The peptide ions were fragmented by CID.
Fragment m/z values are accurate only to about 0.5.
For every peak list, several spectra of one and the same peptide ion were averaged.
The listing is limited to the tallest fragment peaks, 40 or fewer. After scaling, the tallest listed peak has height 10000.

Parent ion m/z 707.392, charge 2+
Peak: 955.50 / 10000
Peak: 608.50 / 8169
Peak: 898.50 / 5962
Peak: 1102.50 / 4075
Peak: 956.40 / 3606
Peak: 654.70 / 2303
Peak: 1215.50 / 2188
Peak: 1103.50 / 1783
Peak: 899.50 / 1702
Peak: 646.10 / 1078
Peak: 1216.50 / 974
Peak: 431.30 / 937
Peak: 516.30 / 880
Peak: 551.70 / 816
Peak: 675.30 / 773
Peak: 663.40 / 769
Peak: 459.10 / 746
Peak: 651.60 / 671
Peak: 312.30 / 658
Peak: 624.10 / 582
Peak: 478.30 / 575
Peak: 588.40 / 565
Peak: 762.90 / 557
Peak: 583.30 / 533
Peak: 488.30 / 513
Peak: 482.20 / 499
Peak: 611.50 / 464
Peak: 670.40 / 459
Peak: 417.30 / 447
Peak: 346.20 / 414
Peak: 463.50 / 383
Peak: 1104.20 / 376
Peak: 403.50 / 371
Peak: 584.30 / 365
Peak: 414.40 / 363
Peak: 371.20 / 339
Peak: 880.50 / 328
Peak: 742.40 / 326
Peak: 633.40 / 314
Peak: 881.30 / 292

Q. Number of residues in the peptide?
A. Length: 13 residues.

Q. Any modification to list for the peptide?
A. No, there is none to report.

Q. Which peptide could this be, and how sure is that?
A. VVLFGPFATFSTK
Est. probability: 0.99

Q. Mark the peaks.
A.
312.30,b3
431.30,a4
478.30,y9 2+
482.20,y4
488.30,a5
516.30,b5
551.70,y10 2+
583.30,y5
608.50,y11 2+
742.40,b7-H2O
880.50,y8-H2O
898.50,y8
899.50,y8 isotope
955.50,y9
956.40,y9 isotope
1102.50,y10
1103.50,y10 isotope
1215.50,y11
1216.50,y11 isotope

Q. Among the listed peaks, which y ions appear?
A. y4, y5, y8, y9, y10 and y11.

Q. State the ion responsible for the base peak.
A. The m/z 955.50 peak is y9, meaning the last 9 residues (GPFATFSTK), charge 1+.

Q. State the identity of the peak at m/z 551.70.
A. m/z 551.70, ion y10 2+, the last 10 residues (FGPFATFSTK), charge 2+.